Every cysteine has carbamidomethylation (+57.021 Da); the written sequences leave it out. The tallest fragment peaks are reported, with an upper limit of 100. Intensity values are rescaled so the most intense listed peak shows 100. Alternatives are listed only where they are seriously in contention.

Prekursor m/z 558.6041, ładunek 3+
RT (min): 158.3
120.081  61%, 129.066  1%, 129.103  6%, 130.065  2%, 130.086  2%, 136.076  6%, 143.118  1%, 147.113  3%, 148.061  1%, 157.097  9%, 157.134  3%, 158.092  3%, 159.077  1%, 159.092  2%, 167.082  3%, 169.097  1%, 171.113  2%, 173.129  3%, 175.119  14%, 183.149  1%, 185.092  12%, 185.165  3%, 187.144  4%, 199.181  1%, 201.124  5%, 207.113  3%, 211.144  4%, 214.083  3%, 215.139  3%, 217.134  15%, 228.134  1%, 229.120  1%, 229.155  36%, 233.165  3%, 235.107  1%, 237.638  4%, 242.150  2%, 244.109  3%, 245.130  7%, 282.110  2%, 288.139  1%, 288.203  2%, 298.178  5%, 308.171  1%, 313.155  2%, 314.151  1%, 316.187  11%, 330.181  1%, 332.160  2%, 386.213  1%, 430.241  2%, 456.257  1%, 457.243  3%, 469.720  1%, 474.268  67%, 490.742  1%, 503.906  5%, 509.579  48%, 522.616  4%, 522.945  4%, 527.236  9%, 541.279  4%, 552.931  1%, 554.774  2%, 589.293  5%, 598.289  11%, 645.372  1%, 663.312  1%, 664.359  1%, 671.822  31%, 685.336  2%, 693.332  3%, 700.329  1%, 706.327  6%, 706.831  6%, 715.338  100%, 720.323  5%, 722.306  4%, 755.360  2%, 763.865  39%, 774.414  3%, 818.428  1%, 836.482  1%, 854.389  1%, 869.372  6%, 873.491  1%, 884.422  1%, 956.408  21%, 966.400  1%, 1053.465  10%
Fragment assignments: y1 (175.12), y4 (474.27), y4²⁺ (237.64), y9²⁺ (490.74), y10²⁺ (554.77), y11²⁺ (598.29), y12²⁺ (671.82), y13²⁺ (715.34), y14²⁺ (763.87), y14³⁺ (509.58), b2 (245.13), b3 (332.16), y1-NH3 (158.09), y4-H2O (456.26), y4-NH3 (457.24), y6-NH3 (722.31), y12-NH3²⁺ (663.31), y13-H2O²⁺ (706.33), y13-NH3²⁺ (706.83), b3-H2O (314.15), a2 (217.13), precursor-NH3³⁺ (552.93), int(GL-CO) (143.12), int(PS-CO) (157.10), int(PS-H2O) (167.08), int(GL) (171.11), int(PS) (185.09), int(SF-CO) (207.11), int(SF) (235.11), int(GLA) (242.15), imm(F) (120.08)
ID: FPSFSQGLAQDPTTR, carrying a sodium ion in place of a proton (+21.982 Da) at an undetermined site
Conf.: 90%
Neutral mass: 1672.790 Da

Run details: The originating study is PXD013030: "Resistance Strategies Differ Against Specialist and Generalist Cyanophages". Experimental condition: organism: Synechococcus; treatment: cyanophage infection. Peptides were produced with trypsin as the protease. Mass spectrometer: Q Exactive. Fragmentation method: HCD.